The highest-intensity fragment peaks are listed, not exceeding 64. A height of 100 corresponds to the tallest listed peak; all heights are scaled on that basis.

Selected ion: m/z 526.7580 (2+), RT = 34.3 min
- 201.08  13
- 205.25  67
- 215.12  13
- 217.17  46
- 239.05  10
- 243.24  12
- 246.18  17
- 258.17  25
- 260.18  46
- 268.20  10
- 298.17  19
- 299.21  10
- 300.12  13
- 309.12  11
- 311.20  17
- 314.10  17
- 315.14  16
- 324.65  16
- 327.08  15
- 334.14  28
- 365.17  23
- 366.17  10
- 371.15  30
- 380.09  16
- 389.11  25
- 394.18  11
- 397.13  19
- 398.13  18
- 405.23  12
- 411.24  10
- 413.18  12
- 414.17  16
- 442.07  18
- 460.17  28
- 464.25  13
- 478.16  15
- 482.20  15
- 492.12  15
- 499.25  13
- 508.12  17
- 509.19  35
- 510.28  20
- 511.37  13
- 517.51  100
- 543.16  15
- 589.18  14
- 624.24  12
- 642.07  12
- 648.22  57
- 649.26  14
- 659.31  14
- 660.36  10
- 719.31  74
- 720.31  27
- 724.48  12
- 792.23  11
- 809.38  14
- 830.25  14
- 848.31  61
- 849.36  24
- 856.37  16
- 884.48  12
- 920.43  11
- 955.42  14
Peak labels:
m/z 260.18: y2 +IK
m/z 389.11: y3 +E
m/z 460.17: y4 +A
m/z 648.22: y6 +MG
m/z 324.65: y6^2+
m/z 719.31: y7 +A
m/z 848.31: y8 +E
m/z 205.25: b2 +GF
m/z 334.14: b3 +E
m/z 405.23: b4 +A
m/z 371.15: y3-H2O
m/z 649.26: y6 iso1
m/z 720.31: y7 iso1
m/z 849.36: y8 iso1
Candidate: GFEAMGAEIK
P(correct): 99%
Elemental formula: C46H73N11O15S | Precursor mass error: +0.6 ppm | Intensity explained: 37% | Bonds covered: 6 of 9 | Taxon: Bacillus subtilis | Measured neutral mass: 1051.501 Da

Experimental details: The sample comes from Bacillus subtilis subsp. subtilis NCIB 3610 = ATCC 6051 = DSM 10. Experimental condition: strain: NCIB 3610; material: pellicle biofilm cells; time: 28 h. The protease here was trypsin. Fragmentation used: HCD. Fragments were measured at unit resolution, so match them within 0.5 m/z.